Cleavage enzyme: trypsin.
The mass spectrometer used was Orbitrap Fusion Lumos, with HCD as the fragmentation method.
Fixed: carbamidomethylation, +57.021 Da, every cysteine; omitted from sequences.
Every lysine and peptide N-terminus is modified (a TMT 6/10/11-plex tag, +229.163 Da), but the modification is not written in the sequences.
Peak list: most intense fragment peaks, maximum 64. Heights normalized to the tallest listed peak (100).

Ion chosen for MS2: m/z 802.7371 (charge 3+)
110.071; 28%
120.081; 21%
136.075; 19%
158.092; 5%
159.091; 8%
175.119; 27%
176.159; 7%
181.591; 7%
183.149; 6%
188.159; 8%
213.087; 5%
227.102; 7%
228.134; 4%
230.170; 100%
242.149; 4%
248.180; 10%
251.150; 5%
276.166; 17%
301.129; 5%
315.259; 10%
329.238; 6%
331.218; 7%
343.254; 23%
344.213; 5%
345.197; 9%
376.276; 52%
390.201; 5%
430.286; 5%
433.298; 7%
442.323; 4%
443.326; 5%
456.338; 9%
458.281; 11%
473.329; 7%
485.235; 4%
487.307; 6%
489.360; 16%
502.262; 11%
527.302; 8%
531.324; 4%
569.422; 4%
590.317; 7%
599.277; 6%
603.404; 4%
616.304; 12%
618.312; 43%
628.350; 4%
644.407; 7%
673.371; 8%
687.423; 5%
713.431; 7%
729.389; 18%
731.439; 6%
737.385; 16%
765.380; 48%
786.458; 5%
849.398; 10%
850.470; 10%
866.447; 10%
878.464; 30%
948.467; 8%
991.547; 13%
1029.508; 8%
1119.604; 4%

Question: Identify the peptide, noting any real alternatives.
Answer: DLCFILQEEYHLNPETR, probability 99%

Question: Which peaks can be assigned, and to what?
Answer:
* 175.119 = y(1)
* 276.166 = y(2)
* 502.262 = y(4)
* 616.304 = y(5)
* 729.389 = y(6)
* 866.447 = y(7)
* 1029.508 = y(8)
* 345.197 = b(1)
* 458.281 = b(2)
* 618.312 = b(3)
* 765.380 = b(4)
* 878.464 = b(5)
* 991.547 = b(6)
* 1119.604 = b(7)
* 158.092 = y(1)-NH3
* 485.235 = y(4)-NH3
* 599.277 = y(5)-NH3
* 430.286 = a(2)
* 590.317 = a(3)
* 737.385 = a(4)
* 850.470 = a(5)
* 227.102 = internal PE
* 228.134 = internal LN
* 242.149 = internal LQ
* 251.150 = internal HL
* 301.129 = internal YH
* 110.071 = immonium H
* 120.081 = immonium F
* 136.075 = immonium Y
* 230.170 = tag ion

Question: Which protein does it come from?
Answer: Antiviral innate immune response receptor RIG-I (RIGI, Q9GLV6), residues 616 to 632 (other genes whose proteins hold it: 12).